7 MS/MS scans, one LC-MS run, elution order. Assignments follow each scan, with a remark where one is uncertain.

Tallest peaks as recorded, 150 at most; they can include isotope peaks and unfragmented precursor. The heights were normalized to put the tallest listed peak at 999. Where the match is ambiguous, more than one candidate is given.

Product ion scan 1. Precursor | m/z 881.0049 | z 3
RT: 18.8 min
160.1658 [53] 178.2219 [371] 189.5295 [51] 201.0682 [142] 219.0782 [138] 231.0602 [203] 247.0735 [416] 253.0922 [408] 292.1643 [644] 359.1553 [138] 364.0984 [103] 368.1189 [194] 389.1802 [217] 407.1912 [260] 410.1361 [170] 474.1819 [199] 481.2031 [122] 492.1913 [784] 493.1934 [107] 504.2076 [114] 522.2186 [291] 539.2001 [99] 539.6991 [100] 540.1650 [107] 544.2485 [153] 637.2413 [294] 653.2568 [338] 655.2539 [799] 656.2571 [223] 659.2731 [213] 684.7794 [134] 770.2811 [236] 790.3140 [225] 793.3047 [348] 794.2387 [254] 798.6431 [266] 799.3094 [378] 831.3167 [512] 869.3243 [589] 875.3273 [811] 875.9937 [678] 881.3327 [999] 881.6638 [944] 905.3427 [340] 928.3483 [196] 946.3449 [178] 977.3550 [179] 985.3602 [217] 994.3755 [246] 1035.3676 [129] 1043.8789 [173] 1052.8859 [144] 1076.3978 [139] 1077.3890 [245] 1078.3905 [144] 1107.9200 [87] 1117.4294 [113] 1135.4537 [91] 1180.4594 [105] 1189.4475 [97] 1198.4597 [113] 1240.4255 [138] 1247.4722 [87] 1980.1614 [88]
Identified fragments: none made
Top candidate: unknown

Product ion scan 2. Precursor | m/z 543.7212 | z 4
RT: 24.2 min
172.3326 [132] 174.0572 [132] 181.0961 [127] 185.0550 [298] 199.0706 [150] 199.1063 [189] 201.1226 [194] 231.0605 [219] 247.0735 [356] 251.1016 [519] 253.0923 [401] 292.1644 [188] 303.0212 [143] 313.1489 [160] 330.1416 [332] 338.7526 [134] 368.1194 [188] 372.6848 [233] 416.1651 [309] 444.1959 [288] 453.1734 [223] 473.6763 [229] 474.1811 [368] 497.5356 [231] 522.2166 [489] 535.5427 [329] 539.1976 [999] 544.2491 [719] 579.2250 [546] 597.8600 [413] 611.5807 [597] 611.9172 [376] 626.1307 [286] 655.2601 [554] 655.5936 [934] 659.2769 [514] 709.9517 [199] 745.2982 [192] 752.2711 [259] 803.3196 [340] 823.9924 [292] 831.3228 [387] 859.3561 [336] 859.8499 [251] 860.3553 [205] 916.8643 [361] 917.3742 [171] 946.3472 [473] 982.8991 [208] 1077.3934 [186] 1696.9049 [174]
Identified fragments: none made
Top candidate: unassigned

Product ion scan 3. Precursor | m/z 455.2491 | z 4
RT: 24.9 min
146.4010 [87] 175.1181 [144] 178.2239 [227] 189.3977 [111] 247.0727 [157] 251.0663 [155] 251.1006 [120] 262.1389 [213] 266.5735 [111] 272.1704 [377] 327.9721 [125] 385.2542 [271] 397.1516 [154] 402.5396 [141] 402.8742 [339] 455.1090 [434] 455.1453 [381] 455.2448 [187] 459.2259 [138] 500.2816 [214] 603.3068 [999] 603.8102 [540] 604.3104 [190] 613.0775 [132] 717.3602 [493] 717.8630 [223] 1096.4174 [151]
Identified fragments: {"175.12": "y1", "272.17": "y2", "385.25": "y3", "500.28": "y4", "603.31": "b11^2", "402.54": "b11^3", "717.36": "b13^2", "455.24": "p^4", "603.81": "b11^2 iso1", "604.31": "b11^2 iso2", "717.86": "b13^2 iso1"}
Top candidate: GAREHNLRGVDLDLPR
Chance of being right: 90%
PTMs: none
Precursor mass error: +0.9 ppm
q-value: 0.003

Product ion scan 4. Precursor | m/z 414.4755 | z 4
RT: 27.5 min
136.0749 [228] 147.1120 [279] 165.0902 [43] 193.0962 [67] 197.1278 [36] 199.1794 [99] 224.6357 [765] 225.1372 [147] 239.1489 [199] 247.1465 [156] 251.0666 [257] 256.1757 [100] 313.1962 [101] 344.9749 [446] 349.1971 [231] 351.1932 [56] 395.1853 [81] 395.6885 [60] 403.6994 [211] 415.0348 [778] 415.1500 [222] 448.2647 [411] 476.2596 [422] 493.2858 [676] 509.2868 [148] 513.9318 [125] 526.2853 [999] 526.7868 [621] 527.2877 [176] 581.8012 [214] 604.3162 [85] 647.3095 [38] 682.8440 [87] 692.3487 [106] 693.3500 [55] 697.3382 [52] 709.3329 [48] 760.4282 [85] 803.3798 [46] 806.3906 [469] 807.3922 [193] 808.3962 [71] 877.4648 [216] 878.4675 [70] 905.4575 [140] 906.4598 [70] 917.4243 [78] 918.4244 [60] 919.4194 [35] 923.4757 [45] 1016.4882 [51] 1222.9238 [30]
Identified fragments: {"147.11": "y1", "526.29": "y9^2", "256.18": "b2", "313.20": "b3", "476.26": "b4", "604.32": "b5", "581.80": "y10-NH3^2", "239.15": "b2-NH3", "448.26": "a4", "692.35": "internal PGRFSF", "136.07": "imm(Y)", "526.79": "y9^2 iso1", "527.29": "y9^2 iso2", "693.35": "internal PGRFSF iso1"}
Top candidate: VRGYQPGRFSFNVK
Chance of being right: 90%
PTMs: none
Precursor mass error: -0.6 ppm
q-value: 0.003

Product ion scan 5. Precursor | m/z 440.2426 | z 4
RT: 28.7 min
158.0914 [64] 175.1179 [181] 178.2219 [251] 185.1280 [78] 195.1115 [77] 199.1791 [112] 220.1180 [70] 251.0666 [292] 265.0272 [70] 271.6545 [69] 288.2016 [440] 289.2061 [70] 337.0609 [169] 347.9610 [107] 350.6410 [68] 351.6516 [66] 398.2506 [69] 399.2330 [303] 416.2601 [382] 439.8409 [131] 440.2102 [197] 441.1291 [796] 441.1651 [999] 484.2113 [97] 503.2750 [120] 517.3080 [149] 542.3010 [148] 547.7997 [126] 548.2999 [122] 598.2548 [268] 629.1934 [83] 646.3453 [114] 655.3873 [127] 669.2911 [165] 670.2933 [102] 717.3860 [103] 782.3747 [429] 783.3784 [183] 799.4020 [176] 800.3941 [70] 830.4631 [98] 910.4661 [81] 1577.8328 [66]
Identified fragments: {"175.12": "y1", "288.20": "y2", "416.26": "y3", "517.31": "y4", "646.35": "y5", "717.39": "y6", "830.46": "y7", "800.39": "b7", "158.09": "y1-NH3", "398.25": "y3-H2O", "399.23": "y3-NH3", "484.21": "b4-H2O", "598.25": "b5-H2O", "669.29": "b6-H2O", "782.37": "b7-H2O", "910.47": "b8-H2O", "547.80": "b10-H2O^2", "185.13": "internal AL", "289.21": "y2 iso1", "548.30": "b10-H2O^2 iso1", "670.29": "b6-H2O iso1", "783.38": "b7-H2O iso1"}
Top candidate: ETDRNALKIAETQLR
Chance of being right: 99%
PTMs: none
Precursor mass error: -1.1 ppm
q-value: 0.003

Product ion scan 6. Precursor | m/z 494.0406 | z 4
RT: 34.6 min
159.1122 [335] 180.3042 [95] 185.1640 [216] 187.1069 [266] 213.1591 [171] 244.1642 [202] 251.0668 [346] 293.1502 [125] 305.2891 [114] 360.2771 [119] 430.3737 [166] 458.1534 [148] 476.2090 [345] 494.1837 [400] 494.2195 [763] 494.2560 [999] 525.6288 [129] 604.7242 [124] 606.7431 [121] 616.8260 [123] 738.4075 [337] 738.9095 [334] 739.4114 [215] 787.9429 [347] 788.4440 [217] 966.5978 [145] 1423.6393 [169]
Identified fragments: {"244.16": "y2", "738.41": "y13^2", "787.94": "y14^2", "525.63": "y14^3", "187.11": "b2", "159.11": "a2", "738.91": "y13^2 iso1", "739.41": "y13^2 iso2", "788.44": "y14^2 iso1"}
Top candidate: SVIVVGPQLKLHQC[Carbamidomethyl]GLPK
Chance of being right: 60%

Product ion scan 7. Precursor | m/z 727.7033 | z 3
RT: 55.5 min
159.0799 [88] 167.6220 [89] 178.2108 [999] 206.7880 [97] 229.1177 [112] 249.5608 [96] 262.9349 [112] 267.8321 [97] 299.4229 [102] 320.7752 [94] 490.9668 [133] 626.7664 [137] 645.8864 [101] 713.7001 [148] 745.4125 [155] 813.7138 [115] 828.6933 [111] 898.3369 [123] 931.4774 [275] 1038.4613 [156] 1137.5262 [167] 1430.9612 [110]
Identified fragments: {"745.41": "y7", "931.48": "y9", "1038.46": "b9", "1137.53": "b10"}
Top candidate: AGDTTRSWYVIDASDVVLGR
Chance of being right: 60%

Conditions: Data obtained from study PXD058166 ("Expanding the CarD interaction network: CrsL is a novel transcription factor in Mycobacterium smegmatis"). The sample is from Mycolicibacterium smegmatis. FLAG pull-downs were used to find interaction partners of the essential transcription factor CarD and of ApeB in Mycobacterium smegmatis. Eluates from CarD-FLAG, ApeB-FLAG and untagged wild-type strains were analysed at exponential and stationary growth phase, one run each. Anti-FLAG M2 resin immunoprecipitation from lysates, elution with 3x FLAG peptide, tryptic digestion; nanoLC on Acclaim PepMap100 50 cm column coupled to Orbitrap Fusion Lumos, label-free. Sample conditions: material: cells; genotype: wild type (untagged); time: exponential phase (6 h); medium: Middlebrook 7H9 with 0.2% glycerol and 0.05% Tween 80; extract: anti-FLAG immunoprecipitation eluate. Proteins were proteolysed with trypsin. Acquired on Orbitrap Fusion Lumos with HCD.